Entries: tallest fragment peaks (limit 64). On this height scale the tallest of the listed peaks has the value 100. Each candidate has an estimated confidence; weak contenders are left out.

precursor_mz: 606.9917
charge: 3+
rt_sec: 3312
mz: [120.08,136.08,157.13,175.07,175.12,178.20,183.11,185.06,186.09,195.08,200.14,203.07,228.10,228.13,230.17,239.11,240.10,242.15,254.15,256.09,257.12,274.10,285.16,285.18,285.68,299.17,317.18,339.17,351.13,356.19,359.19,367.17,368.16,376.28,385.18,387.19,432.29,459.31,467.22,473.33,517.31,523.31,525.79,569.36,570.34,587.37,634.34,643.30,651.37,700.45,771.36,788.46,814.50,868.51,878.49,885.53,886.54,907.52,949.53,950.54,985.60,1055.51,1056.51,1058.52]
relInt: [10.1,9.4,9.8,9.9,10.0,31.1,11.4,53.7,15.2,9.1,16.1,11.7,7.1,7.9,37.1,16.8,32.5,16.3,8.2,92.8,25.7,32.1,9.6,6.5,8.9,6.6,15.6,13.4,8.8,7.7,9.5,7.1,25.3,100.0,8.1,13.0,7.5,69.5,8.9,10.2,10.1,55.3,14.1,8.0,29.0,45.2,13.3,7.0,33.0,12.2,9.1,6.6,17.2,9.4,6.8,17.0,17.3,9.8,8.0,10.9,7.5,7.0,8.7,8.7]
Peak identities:
y1 +K[TMT6plex]	376.28
y2 +M[Oxidation]	523.31
y3 +Q	651.37
y5 +NL	878.49
y6 +A	949.53
b2 +DS	203.07
b3 +A	274.10
b4 +I	387.19
b6 +QQ	643.30
b7 +Q	771.36
b10 +VAN	1055.51
y2-CH4SO	459.31
y3-CH4SO	587.37
y3-NH3	634.34
y4-CH4SO	700.45
y5-CH4SO	814.50
y6-CH4SO	885.53
b2-H2O	185.06
b3-H2O	256.09
a2	175.07
a4	359.19
int. VAN	285.16
int. QVA	299.17
int. QQV	356.19
int. QQQ	385.18
intact tag	230.17
y6-CH4SO 13C	886.54
b10 13C	1056.51
Ranked matches:
  DSAIQQQVANLQM[Oxidation]K[TMT6plex] | 99%
PTMs: oxidation on M13 and a TMT 6/10/11-plex tag on K14; Chemical formula: C73[13C]4H132N21[15N]O26S; Monoisotopic mass: 1817.9508 Da; Precursor error: +1.3 ppm; Explained intensity: 61%; Backbone bonds with an ion: 11 of 13; Protein match: Cytoplasmic dynein 1 heavy chain 1 (Dync1h1, Q9JHU4); Position in protein: 1227-1240; Organism: Mus musculus; Precursor neutral mass: 1817.953 Da

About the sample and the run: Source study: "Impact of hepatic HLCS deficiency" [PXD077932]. Species of origin: Mus musculus. Experimental condition: run type: fraction series; material: liver; genotype: Hlcs floxed; time: 24 h fasted; tmt mix: eGFP-injected control and iCre-injected Hlcs liver knockout; fraction: 17. Protease used: trypsin. Peptides were fragmented with HCD and the spectra were recorded on Orbitrap Fusion Lumos.